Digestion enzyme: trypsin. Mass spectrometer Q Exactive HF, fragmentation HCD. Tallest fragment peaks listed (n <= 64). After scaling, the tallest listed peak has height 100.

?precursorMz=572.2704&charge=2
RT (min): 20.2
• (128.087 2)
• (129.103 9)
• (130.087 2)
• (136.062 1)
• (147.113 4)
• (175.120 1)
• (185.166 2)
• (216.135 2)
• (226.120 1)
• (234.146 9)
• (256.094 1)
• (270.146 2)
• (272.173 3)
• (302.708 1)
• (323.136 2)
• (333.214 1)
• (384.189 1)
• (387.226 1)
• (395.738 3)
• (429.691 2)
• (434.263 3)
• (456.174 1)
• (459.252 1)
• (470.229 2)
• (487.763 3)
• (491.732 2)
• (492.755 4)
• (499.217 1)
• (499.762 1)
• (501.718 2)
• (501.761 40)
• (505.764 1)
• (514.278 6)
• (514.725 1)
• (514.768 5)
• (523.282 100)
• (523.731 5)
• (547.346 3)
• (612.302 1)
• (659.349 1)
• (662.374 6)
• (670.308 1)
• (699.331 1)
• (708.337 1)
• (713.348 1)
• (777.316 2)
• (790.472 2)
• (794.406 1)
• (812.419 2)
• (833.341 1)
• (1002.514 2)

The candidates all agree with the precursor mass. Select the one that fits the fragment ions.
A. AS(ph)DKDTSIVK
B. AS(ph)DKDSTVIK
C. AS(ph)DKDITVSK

Candidate C. Counting the matched b and y ions gives 6 for A, 6 for B and 9 for C.

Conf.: near certain, 99%
Labelled peaks: y1 = 147.113, y2 = 234.146, y3 = 333.214, y4 = 434.263, y5 = 547.346, y6 = 662.374, y7 = 790.472, y7++ = 395.738, b9++ = 499.217, y1-H2O = 129.103, y1-NH3 = 130.087, y2-H2O = 216.135, y7-NH3++ = 387.226, y9-H3PO4++ = 487.763, b3-H3PO4 = 256.094, b4-H3PO4 = 384.189, b6-H3PO4 = 612.302, b7-H3PO4 = 713.348, b8-H3PO4 = 812.419, precursor-H3PO4++ = 523.282